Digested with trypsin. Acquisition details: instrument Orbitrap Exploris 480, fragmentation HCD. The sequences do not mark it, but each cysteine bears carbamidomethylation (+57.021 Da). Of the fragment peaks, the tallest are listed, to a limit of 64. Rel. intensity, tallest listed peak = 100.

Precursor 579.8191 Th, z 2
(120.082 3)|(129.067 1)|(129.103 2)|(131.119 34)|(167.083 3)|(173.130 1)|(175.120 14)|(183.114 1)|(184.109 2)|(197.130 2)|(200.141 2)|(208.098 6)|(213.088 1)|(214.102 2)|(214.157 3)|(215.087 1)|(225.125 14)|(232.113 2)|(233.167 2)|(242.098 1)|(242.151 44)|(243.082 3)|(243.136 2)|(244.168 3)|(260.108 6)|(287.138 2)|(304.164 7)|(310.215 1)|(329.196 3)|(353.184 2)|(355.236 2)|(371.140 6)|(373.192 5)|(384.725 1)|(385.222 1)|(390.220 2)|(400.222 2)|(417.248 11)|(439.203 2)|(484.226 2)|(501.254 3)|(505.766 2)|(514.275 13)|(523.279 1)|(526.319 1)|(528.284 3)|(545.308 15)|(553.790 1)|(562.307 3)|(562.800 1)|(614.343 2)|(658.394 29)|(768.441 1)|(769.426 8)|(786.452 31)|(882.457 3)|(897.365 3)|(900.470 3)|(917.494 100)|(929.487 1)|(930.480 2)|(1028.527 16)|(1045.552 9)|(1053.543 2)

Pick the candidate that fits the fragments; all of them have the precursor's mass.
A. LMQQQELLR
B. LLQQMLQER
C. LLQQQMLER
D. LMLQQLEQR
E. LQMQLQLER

Candidate E. The b and y ions that match come to 7 for A, 7 for B, 6 for C, 5 for D and 13 for E.

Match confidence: very high, 99%
Peak assignments: y1 175.120 | a2 214.157 | b2-NH3 225.125 | internal-QM-CO 232.113 | b2 242.151 | internal-LE 243.136 | internal-QM 260.108 | y2-NH3 287.138 | y2 304.164 | internal-LQL 355.236 | b3 373.192 | y6-H2O 2+ 384.725 | y3-NH3 400.222 | y3 417.248 | b4-NH3 484.226 | b4 501.254 | y8-H2O 2+ 514.275 | y8 2+ 523.279 | y4-NH3 528.284 | y4 545.308 | b5 614.343 | y5 658.394 | y6-H2O 768.441 | y6-NH3 769.426 | y6 786.452 | y7-NH3 900.470 | y7 917.494 | y8-NH3 1028.527 | y8 1045.552